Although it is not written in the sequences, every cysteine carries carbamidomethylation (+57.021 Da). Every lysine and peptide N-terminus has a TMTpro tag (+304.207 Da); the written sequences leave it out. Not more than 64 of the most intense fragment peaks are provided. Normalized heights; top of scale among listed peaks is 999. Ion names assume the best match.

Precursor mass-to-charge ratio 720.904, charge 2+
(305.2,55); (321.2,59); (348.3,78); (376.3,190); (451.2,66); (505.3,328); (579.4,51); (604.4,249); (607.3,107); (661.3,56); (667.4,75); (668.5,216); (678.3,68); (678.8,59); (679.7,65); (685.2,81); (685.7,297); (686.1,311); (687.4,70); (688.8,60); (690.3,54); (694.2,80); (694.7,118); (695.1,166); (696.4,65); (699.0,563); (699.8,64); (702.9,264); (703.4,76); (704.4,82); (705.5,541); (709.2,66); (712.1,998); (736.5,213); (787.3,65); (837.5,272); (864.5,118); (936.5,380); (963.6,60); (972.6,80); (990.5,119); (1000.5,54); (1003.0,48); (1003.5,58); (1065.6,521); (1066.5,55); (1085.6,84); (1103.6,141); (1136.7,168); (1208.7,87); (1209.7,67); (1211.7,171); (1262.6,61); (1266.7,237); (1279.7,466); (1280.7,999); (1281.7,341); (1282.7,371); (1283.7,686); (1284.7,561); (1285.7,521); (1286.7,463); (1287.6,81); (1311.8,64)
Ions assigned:
  451.2 y3
  736.5 y6
  837.5 y7
  936.5 y8
  1065.6 y9
  376.3 b1
  505.3 b2
  604.4 b3
  705.5 b4
  990.5 b7
  1103.6 b8
  1266.7 b9
  321.2 y2-NH3
  972.6 b7-H2O
  1085.6 b8-H2O
  348.3 a1
  712.1 parent-H2O++
  1066.5 y9 M+1
Call: AEVTPSTIYR (prob. 0.99)
Modified residues: only the fixed ones; Formula: C58[13C]7H106N14[15N]2O20; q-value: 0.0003; Protein: Transcriptional regulator, TetR family (KY5_0128c, A0A291Q0W9); Measured neutral mass: 1439.793 Da; Order not fixed by the main ion series: P5-T7

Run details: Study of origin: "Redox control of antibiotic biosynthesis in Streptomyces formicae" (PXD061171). The specimen is from Streptomyces formicae. Experimental condition: material: whole-cell biomass; medium: SFM agar; time: 5 days growth. Protein digestion was performed with trypsin. Note that the data were acquired on Orbitrap Eclipse with CID fragmentation. Fragment m/z values are accurate only to about 0.5.